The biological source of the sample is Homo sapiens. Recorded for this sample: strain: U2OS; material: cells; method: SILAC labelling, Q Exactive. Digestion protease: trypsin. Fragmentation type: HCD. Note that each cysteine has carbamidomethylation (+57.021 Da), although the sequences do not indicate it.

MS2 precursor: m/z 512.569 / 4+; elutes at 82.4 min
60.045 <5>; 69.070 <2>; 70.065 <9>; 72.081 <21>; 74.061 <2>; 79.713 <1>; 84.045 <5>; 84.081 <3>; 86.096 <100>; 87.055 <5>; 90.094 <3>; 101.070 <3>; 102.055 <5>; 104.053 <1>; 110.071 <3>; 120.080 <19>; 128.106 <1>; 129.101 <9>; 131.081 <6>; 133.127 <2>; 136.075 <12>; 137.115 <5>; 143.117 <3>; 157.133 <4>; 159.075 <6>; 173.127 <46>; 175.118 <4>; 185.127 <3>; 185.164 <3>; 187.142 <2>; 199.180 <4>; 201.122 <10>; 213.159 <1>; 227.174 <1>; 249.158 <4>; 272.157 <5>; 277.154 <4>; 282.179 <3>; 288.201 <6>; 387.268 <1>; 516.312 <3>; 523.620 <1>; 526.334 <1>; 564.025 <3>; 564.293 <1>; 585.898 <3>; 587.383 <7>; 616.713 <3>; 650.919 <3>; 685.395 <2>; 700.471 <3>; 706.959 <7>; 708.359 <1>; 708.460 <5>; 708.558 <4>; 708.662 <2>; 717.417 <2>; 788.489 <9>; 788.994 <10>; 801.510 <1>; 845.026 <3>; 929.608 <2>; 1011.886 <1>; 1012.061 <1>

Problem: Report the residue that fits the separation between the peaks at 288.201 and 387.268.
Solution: The match is valine (V): gap 99.067, residue mass 99.068.

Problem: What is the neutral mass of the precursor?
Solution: 2046.247 Da, which is the difference m/z − 1.00728 multiplied by 4.

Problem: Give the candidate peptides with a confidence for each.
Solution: SLSAIYLEKLKTISLVIR, probability 99%

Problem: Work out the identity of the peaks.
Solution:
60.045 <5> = a1; 69.070 <2> = unassigned; 70.065 <9> = unassigned; 72.081 <21> = immonium V; 74.061 <2> = immonium T; 79.713 <1> = unassigned; 84.045 <5> = immonium E-H2O; 84.081 <3> = immonium K-NH3; 86.096 <100> = immonium L/I; 87.055 <5> = unassigned; 90.094 <3> = unassigned; 101.070 <3> = unassigned; 102.055 <5> = immonium E; 104.053 <1> = unassigned; 110.071 <3> = unassigned; 120.080 <19> = unassigned; 128.106 <1> = unassigned; 129.101 <9> = unassigned; 131.081 <6> = internal SA-CO; 133.127 <2> = unassigned; 136.075 <12> = immonium Y; 137.115 <5> = unassigned; 143.117 <3> = unassigned; 157.133 <4> = internal AI-CO; 159.075 <6> = internal SA; 173.127 <46> = a2; 175.118 <4> = y1; 185.127 <3> = internal AI; 185.164 <3> = internal LV-CO; 187.142 <2> = unassigned; 199.180 <4> = unassigned; 201.122 <10> = b2; 213.159 <1> = internal LV; 227.174 <1> = unassigned; 249.158 <4> = internal IY-CO; 272.157 <5> = internal LSA; 277.154 <4> = internal IY; 282.179 <3> = unassigned; 288.201 <6> = y2; 387.268 <1> = y3; 516.312 <3> = unassigned; 523.620 <1> = unassigned; 526.334 <1> = unassigned; 564.025 <3> = unassigned; 564.293 <1> = unassigned; 585.898 <3> = y10++; 587.383 <7> = y5; 616.713 <3> = unassigned; 650.919 <3> = unassigned; 685.395 <2> = unassigned; 700.471 <3> = y6; 706.959 <7> = y12++; 708.359 <1> = unassigned; 708.460 <5> = unassigned; 708.558 <4> = unassigned; 708.662 <2> = unassigned; 717.417 <2> = unassigned; 788.489 <9> = y13++; 788.994 <10> = y13++ isotope; 801.510 <1> = y7; 845.026 <3> = y14++; 929.608 <2> = y8; 1011.886 <1> = unassigned; 1012.061 <1> = unassigned

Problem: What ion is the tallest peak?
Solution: m/z 86.096 is labelled immonium L/I, which refers to the immonium ion of leucine or isoleucine.

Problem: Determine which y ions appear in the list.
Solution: y1, y2, y3, y5, y6, y7, y8, y10, y12, y13 and y14.

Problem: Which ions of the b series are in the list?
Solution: b2.